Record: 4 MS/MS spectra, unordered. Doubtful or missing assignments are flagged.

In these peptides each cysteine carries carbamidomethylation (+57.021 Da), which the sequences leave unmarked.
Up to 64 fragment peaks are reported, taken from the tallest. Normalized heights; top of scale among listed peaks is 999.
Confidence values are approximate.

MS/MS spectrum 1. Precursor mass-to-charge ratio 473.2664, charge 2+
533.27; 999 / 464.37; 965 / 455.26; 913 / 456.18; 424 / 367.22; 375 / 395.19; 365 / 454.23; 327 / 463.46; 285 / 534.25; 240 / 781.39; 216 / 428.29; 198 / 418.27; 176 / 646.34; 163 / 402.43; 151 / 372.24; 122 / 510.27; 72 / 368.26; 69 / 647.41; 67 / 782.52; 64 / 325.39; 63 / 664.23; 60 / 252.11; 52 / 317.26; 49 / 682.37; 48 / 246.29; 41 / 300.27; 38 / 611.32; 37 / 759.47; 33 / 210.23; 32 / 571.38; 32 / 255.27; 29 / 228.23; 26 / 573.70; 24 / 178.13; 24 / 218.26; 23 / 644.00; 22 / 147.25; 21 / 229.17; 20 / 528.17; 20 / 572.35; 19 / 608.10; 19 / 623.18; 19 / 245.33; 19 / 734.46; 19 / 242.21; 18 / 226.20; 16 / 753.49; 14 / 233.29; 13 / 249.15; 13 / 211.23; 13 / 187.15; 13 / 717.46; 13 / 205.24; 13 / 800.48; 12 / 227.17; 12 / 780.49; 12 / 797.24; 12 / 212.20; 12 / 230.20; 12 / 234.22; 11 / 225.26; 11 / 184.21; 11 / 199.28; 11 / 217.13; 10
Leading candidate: EGLIDTAVK
Est. probability: 98%
Also possible: none
Fragment annotation:
533.27; 999 [y5] / 464.37; 965 [p-H2O++] / 455.26; 913 [n/a] / 456.18; 424 [n/a] / 367.22; 375 [n/a] / 395.19; 365 [b4-H2O] / 454.23; 327 [n/a] / 463.46; 285 [n/a] / 534.25; 240 [y5 13C] / 781.39; 216 [b8-H2O] / 428.29; 198 [n/a] / 418.27; 176 [y4] / 646.34; 163 [y6] / 402.43; 151 [n/a] / 372.24; 122 [n/a] / 510.27; 72 [b5-H2O] / 368.26; 69 [n/a] / 647.41; 67 [y6 13C] / 782.52; 64 [b8-H2O 13C] / 325.39; 63 [n/a] / 664.23; 60 [n/a] / 252.11; 52 [n/a] / 317.26; 49 [y3] / 682.37; 48 [b7-H2O] / 246.29; 41 [y2] / 300.27; 38 [n/a] / 611.32; 37 [b6-H2O] / 759.47; 33 [y7] / 210.23; 32 [n/a] / 571.38; 32 [n/a] / 255.27; 29 [n/a] / 228.23; 26 [y2-H2O] / 573.70; 24 [n/a] / 178.13; 24 [n/a] / 218.26; 23 [n/a] / 644.00; 22 [n/a] / 147.25; 21 [y1] / 229.17; 20 [n/a] / 528.17; 20 [n/a] / 572.35; 19 [n/a] / 608.10; 19 [n/a] / 623.18; 19 [n/a] / 245.33; 19 [n/a] / 734.46; 19 [n/a] / 242.21; 18 [n/a] / 226.20; 16 [n/a] / 753.49; 14 [n/a] / 233.29; 13 [n/a] / 249.15; 13 [n/a] / 211.23; 13 [n/a] / 187.15; 13 [n/a] / 717.46; 13 [n/a] / 205.24; 13 [n/a] / 800.48; 12 [n/a] / 227.17; 12 [n/a] / 780.49; 12 [n/a] / 797.24; 12 [n/a] / 212.20; 12 [n/a] / 230.20; 12 [n/a] / 234.22; 11 [n/a] / 225.26; 11 [n/a] / 184.21; 11 [n/a] / 199.28; 11 [n/a] / 217.13; 10 [n/a]

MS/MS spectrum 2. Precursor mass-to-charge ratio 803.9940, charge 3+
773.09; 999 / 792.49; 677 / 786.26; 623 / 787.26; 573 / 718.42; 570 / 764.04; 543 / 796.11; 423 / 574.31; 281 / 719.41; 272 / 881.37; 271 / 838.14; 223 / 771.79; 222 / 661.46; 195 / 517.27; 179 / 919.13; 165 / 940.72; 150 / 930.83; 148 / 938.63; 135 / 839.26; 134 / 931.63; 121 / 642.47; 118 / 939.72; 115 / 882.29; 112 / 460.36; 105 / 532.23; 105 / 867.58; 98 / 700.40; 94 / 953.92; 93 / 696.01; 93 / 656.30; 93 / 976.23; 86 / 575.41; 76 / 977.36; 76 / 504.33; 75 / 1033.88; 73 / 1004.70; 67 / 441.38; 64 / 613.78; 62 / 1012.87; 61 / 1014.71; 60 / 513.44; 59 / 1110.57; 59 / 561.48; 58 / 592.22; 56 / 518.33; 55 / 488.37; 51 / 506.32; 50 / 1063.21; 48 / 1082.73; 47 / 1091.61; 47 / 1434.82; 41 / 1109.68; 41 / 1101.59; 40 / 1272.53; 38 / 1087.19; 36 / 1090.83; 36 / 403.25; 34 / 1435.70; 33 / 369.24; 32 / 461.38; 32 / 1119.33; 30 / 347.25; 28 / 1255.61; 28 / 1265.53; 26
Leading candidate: none found

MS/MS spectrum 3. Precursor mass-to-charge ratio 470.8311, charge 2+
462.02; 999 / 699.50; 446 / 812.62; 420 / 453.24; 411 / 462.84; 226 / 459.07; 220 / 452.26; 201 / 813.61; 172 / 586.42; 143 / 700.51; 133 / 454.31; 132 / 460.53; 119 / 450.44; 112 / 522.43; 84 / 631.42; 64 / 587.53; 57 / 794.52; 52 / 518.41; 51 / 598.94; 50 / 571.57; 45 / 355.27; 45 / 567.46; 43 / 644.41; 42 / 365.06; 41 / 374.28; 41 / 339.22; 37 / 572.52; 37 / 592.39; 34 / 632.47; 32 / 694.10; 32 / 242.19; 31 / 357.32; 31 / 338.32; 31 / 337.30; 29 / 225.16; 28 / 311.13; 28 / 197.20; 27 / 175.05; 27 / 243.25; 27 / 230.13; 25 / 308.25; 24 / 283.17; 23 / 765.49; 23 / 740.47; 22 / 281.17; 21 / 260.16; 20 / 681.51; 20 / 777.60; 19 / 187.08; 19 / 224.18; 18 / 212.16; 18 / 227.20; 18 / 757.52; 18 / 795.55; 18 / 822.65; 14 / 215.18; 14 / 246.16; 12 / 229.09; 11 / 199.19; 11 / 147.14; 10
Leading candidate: KLLLVNLK
Est. probability: 90%
Also possible: none
Fragment annotation:
462.02; 999 [p-H2O++] / 699.50; 446 [y6] / 812.62; 420 [y7] / 453.24; 411 [n/a] / 462.84; 226 [n/a] / 459.07; 220 [n/a] / 452.26; 201 [n/a] / 813.61; 172 [y7 13C] / 586.42; 143 [y5] / 700.51; 133 [y6 13C] / 454.31; 132 [n/a] / 460.53; 119 [n/a] / 450.44; 112 [b4-H2O] / 522.43; 84 [n/a] / 631.42; 64 [n/a] / 587.53; 57 [y5 13C] / 794.52; 52 [n/a] / 518.41; 51 [n/a] / 598.94; 50 [n/a] / 571.57; 45 [n/a] / 355.27; 45 [b3] / 567.46; 43 [b5] / 644.41; 42 [n/a] / 365.06; 41 [n/a] / 374.28; 41 [y3] / 339.22; 37 [n/a] / 572.52; 37 [n/a] / 592.39; 34 [n/a] / 632.47; 32 [n/a] / 694.10; 32 [n/a] / 242.19; 31 [n/a] / 357.32; 31 [y3-NH3] / 338.32; 31 [b3-NH3] / 337.30; 29 [b3-H2O] / 225.16; 28 [b2-NH3] / 311.13; 28 [n/a] / 197.20; 27 [n/a] / 175.05; 27 [n/a] / 243.25; 27 [n/a] / 230.13; 25 [n/a] / 308.25; 24 [n/a] / 283.17; 23 [n/a] / 765.49; 23 [n/a] / 740.47; 22 [n/a] / 281.17; 21 [n/a] / 260.16; 20 [y2] / 681.51; 20 [n/a] / 777.60; 19 [n/a] / 187.08; 19 [n/a] / 224.18; 18 [n/a] / 212.16; 18 [n/a] / 227.20; 18 [n/a] / 757.52; 18 [n/a] / 795.55; 18 [n/a] / 822.65; 14 [n/a] / 215.18; 14 [n/a] / 246.16; 12 [n/a] / 229.09; 11 [n/a] / 199.19; 11 [n/a] / 147.14; 10 [y1]

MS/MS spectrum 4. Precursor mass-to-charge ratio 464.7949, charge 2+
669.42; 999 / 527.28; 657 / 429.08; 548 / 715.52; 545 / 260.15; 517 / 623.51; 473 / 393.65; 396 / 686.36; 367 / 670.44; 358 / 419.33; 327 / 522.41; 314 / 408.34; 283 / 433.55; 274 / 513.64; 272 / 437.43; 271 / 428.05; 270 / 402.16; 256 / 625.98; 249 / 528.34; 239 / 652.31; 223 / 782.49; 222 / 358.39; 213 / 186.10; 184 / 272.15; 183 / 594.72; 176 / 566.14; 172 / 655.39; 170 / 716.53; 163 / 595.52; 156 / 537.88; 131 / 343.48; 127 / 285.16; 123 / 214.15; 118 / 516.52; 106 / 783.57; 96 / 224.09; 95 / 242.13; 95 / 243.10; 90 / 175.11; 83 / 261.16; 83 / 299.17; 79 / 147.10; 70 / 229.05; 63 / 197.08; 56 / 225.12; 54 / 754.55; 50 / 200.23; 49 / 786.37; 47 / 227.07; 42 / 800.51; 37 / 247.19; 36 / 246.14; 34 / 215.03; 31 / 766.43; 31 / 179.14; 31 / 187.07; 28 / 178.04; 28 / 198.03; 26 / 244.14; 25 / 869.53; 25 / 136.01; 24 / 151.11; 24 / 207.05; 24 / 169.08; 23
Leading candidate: unassigned

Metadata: Organism: Arabidopsis thaliana. Cleaved with trypsin. The mass spectrometer used for acquisition was LTQ Orbitrap Velos. Expect fragment mass errors of up to 0.5 m/z.